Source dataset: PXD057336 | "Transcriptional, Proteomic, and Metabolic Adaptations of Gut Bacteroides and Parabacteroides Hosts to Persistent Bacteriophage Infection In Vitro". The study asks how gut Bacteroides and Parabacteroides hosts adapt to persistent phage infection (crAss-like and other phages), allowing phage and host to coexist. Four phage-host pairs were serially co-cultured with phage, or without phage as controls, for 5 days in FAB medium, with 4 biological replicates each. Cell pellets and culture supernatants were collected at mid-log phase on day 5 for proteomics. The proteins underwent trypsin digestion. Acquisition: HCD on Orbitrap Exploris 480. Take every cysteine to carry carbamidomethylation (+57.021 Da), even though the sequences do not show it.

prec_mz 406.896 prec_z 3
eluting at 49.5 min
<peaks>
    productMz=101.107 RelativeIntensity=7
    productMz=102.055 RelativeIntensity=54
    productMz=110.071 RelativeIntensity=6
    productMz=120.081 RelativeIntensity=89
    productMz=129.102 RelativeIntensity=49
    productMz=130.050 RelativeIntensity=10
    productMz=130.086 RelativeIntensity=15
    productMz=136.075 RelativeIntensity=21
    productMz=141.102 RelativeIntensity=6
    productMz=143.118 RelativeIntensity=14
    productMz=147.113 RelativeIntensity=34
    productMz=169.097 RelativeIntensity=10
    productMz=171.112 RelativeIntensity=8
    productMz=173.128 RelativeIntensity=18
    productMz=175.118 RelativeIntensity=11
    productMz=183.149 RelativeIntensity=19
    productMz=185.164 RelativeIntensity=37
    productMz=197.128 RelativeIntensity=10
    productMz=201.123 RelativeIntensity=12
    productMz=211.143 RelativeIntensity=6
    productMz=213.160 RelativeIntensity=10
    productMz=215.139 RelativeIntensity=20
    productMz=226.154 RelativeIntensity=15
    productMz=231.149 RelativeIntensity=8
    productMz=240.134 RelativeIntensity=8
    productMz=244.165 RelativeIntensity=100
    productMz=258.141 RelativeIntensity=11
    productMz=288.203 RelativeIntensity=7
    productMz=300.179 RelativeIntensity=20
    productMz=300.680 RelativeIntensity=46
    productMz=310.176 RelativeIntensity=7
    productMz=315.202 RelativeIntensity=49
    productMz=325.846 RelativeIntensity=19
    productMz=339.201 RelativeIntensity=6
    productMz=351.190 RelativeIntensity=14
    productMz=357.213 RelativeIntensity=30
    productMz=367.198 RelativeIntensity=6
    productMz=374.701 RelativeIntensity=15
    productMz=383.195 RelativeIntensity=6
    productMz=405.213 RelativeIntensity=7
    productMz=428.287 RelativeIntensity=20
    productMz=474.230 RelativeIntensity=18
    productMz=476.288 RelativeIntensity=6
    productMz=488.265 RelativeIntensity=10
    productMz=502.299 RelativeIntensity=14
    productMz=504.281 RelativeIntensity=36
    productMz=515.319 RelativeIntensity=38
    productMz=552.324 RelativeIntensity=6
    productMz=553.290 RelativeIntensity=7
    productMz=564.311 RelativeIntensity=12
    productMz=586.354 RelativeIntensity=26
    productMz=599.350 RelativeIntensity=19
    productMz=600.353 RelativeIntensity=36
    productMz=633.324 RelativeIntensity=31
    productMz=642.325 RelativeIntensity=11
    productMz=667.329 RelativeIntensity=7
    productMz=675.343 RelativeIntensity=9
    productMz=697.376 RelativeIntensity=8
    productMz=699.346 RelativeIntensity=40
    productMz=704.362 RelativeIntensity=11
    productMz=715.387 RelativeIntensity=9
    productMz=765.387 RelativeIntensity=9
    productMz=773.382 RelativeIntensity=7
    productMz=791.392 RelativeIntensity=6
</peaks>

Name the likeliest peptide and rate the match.
KEVFEASLAPK (prob. 99%)

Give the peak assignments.
101.11 -> a1; 102.06 -> imm. E; 120.08 -> imm. F; 129.10 -> y1-H2O; 130.09 -> y1-NH3; 141.10 -> AP-CO internal; 147.11 -> y1; 169.10 -> AP internal; 173.13 -> SL-CO internal; 201.12 -> SL internal; 226.15 -> y2-H2O; 240.13 -> b2-H2O; 244.17 -> y2; 258.14 -> b2; 315.20 -> y3; 339.20 -> b3-H2O; 357.21 -> b3; 428.29 -> y4; 476.29 -> a4; 488.27 -> b9 2+; 504.28 -> b4; 515.32 -> y5; 586.35 -> y6; 633.32 -> b5; 704.36 -> b6; 773.38 -> b7-H2O; 791.39 -> b7

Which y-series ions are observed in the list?
y1, y2, y3, y4, y5 and y6.

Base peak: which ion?
The peak at m/z 244.165 is y2: the last 2 residues (PK), charge 1+.

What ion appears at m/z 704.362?
At m/z 704.362 the ion is b6, which denotes the first 6 residues (KEVFEA), charge 1+.